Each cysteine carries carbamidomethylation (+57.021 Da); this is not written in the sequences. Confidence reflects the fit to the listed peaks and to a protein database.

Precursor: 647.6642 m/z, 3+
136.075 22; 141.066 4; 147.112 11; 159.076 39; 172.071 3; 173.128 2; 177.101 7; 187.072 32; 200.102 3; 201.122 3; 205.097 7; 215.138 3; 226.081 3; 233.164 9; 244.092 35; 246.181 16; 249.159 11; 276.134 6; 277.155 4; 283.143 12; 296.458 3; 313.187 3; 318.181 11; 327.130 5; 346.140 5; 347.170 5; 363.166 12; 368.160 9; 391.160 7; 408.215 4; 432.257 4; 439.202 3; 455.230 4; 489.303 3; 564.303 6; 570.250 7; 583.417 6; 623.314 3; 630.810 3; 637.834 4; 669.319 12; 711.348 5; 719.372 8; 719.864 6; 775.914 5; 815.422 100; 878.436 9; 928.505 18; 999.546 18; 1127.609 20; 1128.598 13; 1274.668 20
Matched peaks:
- 136.08: imm Y
- 147.11: y1
- 159.08: a2
- 177.10: internal GF-CO
- 187.07: b2
- 200.10: internal GAA
- 205.10: internal GF
- 226.08: b3-H2O
- 244.09: b3
- 246.18: y2
- 249.16: internal IY-CO
- 276.13: internal AGF
- 277.16: internal IY
- 313.19: internal GAAL
- 318.18: internal GFI
- 327.13: internal PND
- 347.17: internal FGAA
- 363.17: a4
- 368.16: internal YFG
- 391.16: b4
- 408.22: y7²⁺
- 489.30: y4
- 564.30: y11²⁺
- 570.25: internal PNDKD
- 637.83: y12²⁺
- 669.32: internal PNDKDV
- 719.37: y13²⁺
- 775.91: y14²⁺
- 815.42: y7
- 928.51: y8
- 999.55: y9
- 1127.61: y11
- 1274.67: y12
Proposed sequence: DAGFIYFGAALPNDKDVK
Assignment confidence: 99%
Molecular formula: C90H133N21O27
Monoisotopic mass: 1939.9680 Da
Matched intensity: 82%
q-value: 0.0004
Species: Flavobacterium johnsoniae

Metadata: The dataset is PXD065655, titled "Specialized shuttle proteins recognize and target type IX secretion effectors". Biological source: Flavobacterium johnsoniae. The sample: strain: CJ1827 (streptomycin-resistant derivative of ATCC 17061); material: cell lysate; medium: Casitone Yeast Extract (CYE); extract: anti-GFP co-immunoprecipitation after DSSO cross-linking. The protein sample was treated with trypsin for digestion. Tandem mass spectra were obtained on Q Exactive Plus. Multiply charged fragments may be listed at their singly charged m/z, since the data were charge-deconvoluted.